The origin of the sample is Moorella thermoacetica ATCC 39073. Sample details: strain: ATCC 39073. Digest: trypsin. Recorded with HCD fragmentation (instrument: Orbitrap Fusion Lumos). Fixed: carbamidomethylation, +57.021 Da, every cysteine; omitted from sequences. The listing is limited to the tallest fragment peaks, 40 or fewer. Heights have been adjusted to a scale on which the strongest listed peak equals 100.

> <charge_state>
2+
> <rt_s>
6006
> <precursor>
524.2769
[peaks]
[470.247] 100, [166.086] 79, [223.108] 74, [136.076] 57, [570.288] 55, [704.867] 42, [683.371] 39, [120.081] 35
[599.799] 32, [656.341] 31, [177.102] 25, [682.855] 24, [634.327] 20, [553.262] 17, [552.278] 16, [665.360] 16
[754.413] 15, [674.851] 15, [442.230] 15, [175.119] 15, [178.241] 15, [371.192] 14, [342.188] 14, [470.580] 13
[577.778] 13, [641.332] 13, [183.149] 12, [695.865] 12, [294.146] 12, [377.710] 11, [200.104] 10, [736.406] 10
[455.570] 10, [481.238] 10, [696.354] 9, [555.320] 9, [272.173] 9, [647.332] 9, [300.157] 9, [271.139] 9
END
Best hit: QAAIDALAAGF - 99%
PTMs: none | Calculated mass: 1046.5397 Da | Cleavages seen: 7 of 10 | Species: Moorella thermoacetica | Termini: one end was not made by the enzyme | Order not fixed by the main ion series: Q1-A2, I4-A6
Identified fragments: immonium F = 120.081, y1 = 166.086, b2 = 200.104, y2 = 223.108, b3 = 271.139, y3 = 294.146, internal AID = 300.157, internal AAID = 371.192, b5-H2O = 481.238, b6-H2O = 552.278, b6-NH3 = 553.262, b6 = 570.288, b7-H2O = 665.360, b7 = 683.371, b8-H2O = 736.406, b8 = 754.413